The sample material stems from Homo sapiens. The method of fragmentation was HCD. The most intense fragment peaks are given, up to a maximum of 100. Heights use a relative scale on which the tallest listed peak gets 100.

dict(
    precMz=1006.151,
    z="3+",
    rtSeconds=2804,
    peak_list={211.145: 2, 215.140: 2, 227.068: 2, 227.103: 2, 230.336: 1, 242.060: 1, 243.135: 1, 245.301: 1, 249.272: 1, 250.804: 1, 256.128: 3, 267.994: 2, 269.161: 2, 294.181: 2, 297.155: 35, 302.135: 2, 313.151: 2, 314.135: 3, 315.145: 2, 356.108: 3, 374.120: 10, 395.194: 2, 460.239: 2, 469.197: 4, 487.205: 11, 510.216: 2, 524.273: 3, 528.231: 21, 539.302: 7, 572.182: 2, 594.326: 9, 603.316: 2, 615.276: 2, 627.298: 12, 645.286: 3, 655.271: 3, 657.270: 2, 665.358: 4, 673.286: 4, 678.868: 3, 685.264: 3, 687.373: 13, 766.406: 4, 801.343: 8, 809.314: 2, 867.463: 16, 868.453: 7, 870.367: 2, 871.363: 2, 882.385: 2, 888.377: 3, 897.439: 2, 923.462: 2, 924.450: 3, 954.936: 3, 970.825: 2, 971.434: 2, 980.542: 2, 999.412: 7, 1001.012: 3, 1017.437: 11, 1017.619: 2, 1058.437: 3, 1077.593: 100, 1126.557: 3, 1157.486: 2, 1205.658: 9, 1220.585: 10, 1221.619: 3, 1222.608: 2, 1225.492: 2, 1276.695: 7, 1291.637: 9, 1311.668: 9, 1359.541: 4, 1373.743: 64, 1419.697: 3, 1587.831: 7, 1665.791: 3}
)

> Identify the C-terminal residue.
R, that is, arginine.

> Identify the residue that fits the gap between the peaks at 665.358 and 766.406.
The spacing comes out at 101.048. That corresponds to threonine (T), residue mass 101.048.

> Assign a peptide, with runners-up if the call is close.
EDEIWQSEPESVDVPAQPITTTFLER [firm, 99%]

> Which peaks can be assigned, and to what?
internal-PI 211.145
internal-IT 215.140
b2-H2O 227.068
internal-EP 227.103
internal-EI 243.135
internal-PAQ 297.155
internal-SVD 302.135
internal-SEP 314.135
internal-WQ 315.145
b3-H2O 356.108
b3 374.120
b4-H2O 469.197
b4 487.205
internal-PESVD 528.231
y9++ 539.302
y10-H2O++ 594.326
internal-PESVDV 627.298
a5 645.286
b5-H2O 655.271
y5 665.358
b5 673.286
y12-NH3++ 678.868
y12++ 687.373
y6 766.406
b6 801.343
y7 867.463
b7-H2O 870.367
b7-NH3 871.363
b7 888.377
y8 980.542
b8-H2O 999.412
y9 1077.593
y10 1205.658
b10-H2O 1225.492
y11 1276.695
y12 1373.743
y14 1587.831

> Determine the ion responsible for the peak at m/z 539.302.
m/z 539.302 corresponds to y9++, i.e. the last 9 residues (PITTTFLER), charge 2+.

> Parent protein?
Amine oxidase [flavin-containing] B (MAOB, P27338), residues 459 to 484.

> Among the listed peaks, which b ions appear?
b3, b4, b5, b6 and b7.

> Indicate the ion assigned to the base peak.
That's y9 at m/z 1077.593, in other words the last 9 residues (PITTTFLER), charge 1+.